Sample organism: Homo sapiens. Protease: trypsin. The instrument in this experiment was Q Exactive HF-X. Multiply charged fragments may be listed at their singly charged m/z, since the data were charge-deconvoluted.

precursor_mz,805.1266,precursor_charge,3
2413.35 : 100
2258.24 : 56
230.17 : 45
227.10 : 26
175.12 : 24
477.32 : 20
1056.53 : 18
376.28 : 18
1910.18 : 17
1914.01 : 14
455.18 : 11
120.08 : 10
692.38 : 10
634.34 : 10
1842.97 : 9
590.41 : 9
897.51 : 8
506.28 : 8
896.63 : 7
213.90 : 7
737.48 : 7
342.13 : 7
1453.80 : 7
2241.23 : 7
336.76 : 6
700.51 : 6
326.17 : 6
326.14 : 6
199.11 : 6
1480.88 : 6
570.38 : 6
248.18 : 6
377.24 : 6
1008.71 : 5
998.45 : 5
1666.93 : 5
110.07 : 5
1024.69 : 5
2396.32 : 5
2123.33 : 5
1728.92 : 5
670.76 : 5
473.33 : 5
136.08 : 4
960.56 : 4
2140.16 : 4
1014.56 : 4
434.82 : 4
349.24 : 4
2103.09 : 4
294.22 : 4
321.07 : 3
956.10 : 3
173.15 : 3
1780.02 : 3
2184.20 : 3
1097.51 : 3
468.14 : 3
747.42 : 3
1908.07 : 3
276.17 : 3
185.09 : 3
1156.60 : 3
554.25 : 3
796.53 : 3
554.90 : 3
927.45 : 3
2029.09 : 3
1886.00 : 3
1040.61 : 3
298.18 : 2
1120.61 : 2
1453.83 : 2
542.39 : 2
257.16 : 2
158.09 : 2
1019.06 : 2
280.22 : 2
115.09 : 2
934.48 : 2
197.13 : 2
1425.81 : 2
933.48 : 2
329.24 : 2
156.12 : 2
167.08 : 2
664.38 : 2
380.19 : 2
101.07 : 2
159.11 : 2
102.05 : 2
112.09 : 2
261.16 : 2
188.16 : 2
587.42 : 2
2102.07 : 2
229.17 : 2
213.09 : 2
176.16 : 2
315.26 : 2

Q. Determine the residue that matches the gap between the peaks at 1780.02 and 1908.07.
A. The distance between the peaks is 128.05, which fits the residue mass of glutamine (Q), 128.06.

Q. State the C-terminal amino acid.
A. R = arginine.

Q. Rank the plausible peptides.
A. (+229.16)-FEQLGEYK(+229.16)FQNALLVR - almost certain

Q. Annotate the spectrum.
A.
immonium Q: 101.07
immonium E: 102.05
immonium R-NH3: 112.09
immonium F: 120.08
immonium Y: 136.08
y(1)-NH3: 158.09
y(1): 175.12
whole tag: 230.17
y(2)-NH3: 257.16
a(1): 349.24
b(1): 377.24
b(2): 506.28
b(3): 634.34
b(4): 747.42
b(6): 933.48
b(6) M+1: 934.48
y(8): 960.56
y(15)²⁺: 1019.06
a(8): 1425.81
b(8): 1453.80
y(10): 1480.88
y(12): 1666.93
b(10): 1728.92
y(13): 1780.02
b(11): 1842.97
y(14): 1908.07
b(12): 1914.01
b(14): 2140.16
precursor: 2413.35